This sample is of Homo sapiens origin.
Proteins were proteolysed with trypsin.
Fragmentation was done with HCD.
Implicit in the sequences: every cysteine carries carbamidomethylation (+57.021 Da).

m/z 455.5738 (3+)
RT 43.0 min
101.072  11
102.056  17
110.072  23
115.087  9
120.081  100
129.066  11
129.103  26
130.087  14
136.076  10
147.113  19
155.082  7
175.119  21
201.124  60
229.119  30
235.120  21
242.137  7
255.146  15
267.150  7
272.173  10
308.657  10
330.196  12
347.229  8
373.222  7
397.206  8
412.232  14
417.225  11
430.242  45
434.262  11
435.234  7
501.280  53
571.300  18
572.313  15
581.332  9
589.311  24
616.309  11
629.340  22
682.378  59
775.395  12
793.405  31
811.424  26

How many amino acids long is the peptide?
Residues: 14.

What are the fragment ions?
175.119 y1 | 272.173 y2 | 373.222 y3 | 430.242 y4 | 501.280 y5 | 572.313 y6 | 629.340 y7 | 235.120 b2 | 435.234 b4 | 589.311 b6 | 793.405 b8 | 397.206 b8++ | 255.146 y2-NH3 | 412.232 y4-H2O | 242.137 y5-H2O++ | 330.196 b3-H2O | 417.225 b4-H2O | 571.300 b6-H2O | 775.395 b8-H2O | 101.072 int(GA-CO) | 129.066 int(GA) | 155.082 int(PG) | 201.124 int(LS) | 110.072 Imm-H | 120.081 Imm-F

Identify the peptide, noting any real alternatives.
- HPLSPGFGAAGTPR, 99%
Probable second peptide in the scan: VETFSSLK (2+), giving 147.113 y1 | 229.119 b2 | 347.229 y3 | 434.262 y4 | 581.332 y5 | 682.378 y6 | 811.424 y7